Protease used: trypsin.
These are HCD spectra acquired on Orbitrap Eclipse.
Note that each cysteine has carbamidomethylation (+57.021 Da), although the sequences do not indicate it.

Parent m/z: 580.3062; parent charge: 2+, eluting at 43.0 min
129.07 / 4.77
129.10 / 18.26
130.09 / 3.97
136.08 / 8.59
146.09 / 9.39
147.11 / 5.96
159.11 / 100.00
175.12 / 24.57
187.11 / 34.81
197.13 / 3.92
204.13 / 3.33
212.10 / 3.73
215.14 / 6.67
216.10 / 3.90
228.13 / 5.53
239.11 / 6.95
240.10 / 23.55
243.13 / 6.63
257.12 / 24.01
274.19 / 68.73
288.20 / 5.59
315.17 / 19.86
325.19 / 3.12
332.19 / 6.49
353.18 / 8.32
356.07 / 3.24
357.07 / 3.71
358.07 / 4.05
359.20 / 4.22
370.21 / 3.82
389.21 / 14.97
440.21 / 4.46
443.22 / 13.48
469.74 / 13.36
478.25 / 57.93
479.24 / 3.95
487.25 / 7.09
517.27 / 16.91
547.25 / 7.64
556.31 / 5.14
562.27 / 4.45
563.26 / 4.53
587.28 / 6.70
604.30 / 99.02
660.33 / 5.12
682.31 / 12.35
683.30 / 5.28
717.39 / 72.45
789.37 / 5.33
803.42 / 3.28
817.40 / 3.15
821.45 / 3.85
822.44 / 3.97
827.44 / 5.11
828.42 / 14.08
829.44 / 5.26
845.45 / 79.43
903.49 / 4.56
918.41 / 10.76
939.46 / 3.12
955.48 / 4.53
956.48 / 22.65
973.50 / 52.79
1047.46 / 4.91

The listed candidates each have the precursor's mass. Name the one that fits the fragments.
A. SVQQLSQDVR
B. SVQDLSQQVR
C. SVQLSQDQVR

The answer is A, SVQQLSQDVR. Count of matched b and y ions: 14 for A, 7 for B and 8 for C.

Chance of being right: 99%
Peaks accounted for: a2 159.11, y1 175.12, b2 187.11, internal-SQ 216.10, internal-VQ 228.13, internal-QQ 257.12, y2 274.19, b3 315.17, y6++ 359.20, internal-QQL 370.21, y3 389.21, b4 443.22, y8-H2O++ 478.25, y8++ 487.25, y4 517.27, b5 556.31, y5-NH3 587.28, y5 604.30, y6 717.39, y7-H2O 827.44, y7-NH3 828.42, y7 845.45, y8-NH3 956.48, y8 973.50